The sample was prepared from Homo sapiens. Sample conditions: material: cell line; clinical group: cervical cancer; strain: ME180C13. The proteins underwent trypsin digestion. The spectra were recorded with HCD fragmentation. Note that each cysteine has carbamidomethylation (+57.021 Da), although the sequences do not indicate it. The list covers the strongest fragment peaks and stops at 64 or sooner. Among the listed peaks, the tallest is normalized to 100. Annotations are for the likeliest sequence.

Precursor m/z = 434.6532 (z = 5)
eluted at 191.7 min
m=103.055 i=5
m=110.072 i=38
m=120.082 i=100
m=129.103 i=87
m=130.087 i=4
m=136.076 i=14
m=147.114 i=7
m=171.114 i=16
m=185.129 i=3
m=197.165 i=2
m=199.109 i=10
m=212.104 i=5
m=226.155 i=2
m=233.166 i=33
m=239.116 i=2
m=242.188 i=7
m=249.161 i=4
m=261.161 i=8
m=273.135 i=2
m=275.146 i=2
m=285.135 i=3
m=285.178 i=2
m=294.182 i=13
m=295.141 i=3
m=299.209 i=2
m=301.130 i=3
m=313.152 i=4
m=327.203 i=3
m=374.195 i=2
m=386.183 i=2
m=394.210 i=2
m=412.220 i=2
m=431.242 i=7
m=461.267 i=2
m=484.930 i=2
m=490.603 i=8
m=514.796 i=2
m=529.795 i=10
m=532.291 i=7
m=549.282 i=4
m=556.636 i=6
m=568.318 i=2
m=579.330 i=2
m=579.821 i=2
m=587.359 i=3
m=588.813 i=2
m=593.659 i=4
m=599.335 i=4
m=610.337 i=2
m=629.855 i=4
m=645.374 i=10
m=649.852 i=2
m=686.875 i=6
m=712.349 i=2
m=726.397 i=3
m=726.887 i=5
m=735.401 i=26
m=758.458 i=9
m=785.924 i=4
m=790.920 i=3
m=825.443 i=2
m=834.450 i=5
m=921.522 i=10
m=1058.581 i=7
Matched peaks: immonium F 120.082, y1-H2O 129.103, immonium H 110.072, a2 233.166, y12++ 735.401, internal-PT-CO 171.114, immonium Y 136.076, y2 294.182, y8++ 529.795, y7 921.522, internal-PT 199.109, y5 645.374, y6 758.458, y12+++ 490.603, b2 261.161, y4 532.291, y8 1058.581, y3 431.242, y1 147.114, internal-LK 242.188, y11++ 686.875, y14+++ 556.636, y14++ 834.450, internal-PN 212.104, y12-NH3++ 726.887, internal-TPN 313.152, y1-NH3 130.087, y15+++ 599.335, y10++ 629.855, y13++ 785.924, internal-PNTVH 549.282, y12-H2O++ 726.397, internal-HF 285.135, internal-HY 301.130, internal-TPN-H2O 295.141, internal-KPT 327.203, internal-KP 226.155, internal-PNTVHY 712.349, internal-TH 239.116, y14-H2O++ 825.443, internal-HY-CO 273.135, y7++ 461.267, y9++ 579.330, internal-PNTV 412.220, internal-THF 386.183
Putative IDs:
1. LFLKPTPNTVHYILTHFK (99%)
Modified residues: none; Theoretical neutral mass: 2168.2146 Da; Precursor error: +6.9 ppm; Intensity explained: 92%; Bond coverage: 16 of 17; Protein: Prostaglandin G/H synthase 2 (PTGS2, P35354); Measured neutral mass: 2168.230 Da